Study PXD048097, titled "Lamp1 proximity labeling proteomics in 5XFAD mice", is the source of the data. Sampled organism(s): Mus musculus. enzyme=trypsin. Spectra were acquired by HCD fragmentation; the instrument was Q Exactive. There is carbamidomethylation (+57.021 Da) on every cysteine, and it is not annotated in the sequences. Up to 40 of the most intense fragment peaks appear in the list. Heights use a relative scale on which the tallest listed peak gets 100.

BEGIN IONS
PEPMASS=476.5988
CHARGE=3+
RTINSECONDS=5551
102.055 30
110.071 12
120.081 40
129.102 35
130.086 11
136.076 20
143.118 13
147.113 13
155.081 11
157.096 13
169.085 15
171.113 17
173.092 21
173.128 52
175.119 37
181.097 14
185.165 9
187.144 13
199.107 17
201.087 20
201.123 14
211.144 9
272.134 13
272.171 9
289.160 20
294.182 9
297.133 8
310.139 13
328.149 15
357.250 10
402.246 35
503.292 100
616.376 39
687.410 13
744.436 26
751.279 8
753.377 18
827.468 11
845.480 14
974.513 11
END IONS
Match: VGVPTETGALTLNR 0.99
Mass error: -2.4 ppm | Bond coverage: 10 of 13 | Protein's organism: Mus musculus | Precursor neutral mass: 1426.775 Da
Matched peaks: 175.119 is y1, 289.160 is y2, 402.246 is y3, 503.292 is y4, 616.376 is y5, 687.410 is y6, 744.436 is y7, 845.480 is y8, 974.513 is y9, 157.096 is b2, 272.134 is y2-NH3, 827.468 is y8-H2O, 129.102 is a2, 171.113 is internal PT-CO, 181.097 is internal PT-H2O, 199.107 is internal PT, 310.139 is internal PTE-H2O, 328.149 is internal PTE, 102.055 is immonium E